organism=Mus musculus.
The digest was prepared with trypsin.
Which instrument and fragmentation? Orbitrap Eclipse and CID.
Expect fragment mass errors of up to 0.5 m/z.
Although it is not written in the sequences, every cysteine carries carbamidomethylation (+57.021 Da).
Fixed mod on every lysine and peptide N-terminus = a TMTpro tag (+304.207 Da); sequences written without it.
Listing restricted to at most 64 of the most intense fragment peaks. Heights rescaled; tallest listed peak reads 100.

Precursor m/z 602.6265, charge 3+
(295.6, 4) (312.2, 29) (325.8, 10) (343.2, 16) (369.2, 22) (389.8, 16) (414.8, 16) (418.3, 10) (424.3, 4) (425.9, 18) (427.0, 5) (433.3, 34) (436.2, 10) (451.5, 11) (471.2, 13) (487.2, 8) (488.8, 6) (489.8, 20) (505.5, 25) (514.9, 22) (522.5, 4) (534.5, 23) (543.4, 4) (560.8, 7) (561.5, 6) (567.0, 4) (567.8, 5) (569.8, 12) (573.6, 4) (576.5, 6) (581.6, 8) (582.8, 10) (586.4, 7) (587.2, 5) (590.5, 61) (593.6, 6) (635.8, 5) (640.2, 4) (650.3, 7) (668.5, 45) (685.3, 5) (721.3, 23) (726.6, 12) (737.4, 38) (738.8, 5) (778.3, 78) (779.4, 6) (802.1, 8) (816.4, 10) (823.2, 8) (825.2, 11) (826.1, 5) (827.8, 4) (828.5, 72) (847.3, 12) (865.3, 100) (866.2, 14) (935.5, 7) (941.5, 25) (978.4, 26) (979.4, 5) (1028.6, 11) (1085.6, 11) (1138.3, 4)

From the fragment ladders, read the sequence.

At charge 3+, a precursor m/z of 602.6265 gives a neutral mass of 1804.858 Da.

From a start of water plus a proton (19.018), the y ions read from the C-terminal end:
y2 312.2: +293.2 = possibly H + R
y4 590.5: +278.3 = possibly D + Y, or F + M, or M + M(+15.99)
y5 721.3: +130.8 = M
y6 778.3: +57.0 = G
y7 865.3: +87.0 = S
y8 978.4: +113.1 = L/I
y9 1138.3: +159.9 = C(+57.02)
Mass difference, last y ion to MH+: 667.6 = residues not identified by this step

Reading from the N-terminal end, the b series starts at a proton (1.007):
b1 418.3: +417.3 = L/I with the terminal +304.21
b2 505.5: +87.2 = S
b3 668.5: +163.0 = Y
b4 828.5: +160.0 = C(+57.02)
b5 941.5: +113.0 = L/I
b6 1028.6: +87.1 = S
b7 1085.6: +57.0 = G

What the steps support is LSYCLSGM[gap 278.3][gap 293.2]; they leave the rest open. I and L are not distinguished.

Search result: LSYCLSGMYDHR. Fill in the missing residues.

YD weighs 278.090, for the gap of 278.3.
HR weighs 293.160, for the gap of 293.2.
Its calculated mass is 1804.856 Da, and the precursor gives 1804.858.

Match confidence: 0.99
Peak annotations: y2 at 312.2 | y6++ at 389.8 | b1 at 418.3 | y7++ at 433.3 | b2-H2O at 487.2 | y8++ at 489.8 | b2 at 505.5 | b6++ at 514.9 | b7-H2O++ at 534.5 | b7++ at 543.4 | y9++ at 569.8 | y4 at 590.5 | b3-H2O at 650.3 | b3 at 668.5 | y5 at 721.3 | y6 at 778.3 | y6 isotope at 779.4 | b11++ at 816.4 | b4 at 828.5 | y7 at 865.3 | y7 isotope at 866.2 | b5 at 941.5 | y8 at 978.4 | y8 isotope at 979.4 | b6 at 1028.6 | b7 at 1085.6 | y9 at 1138.3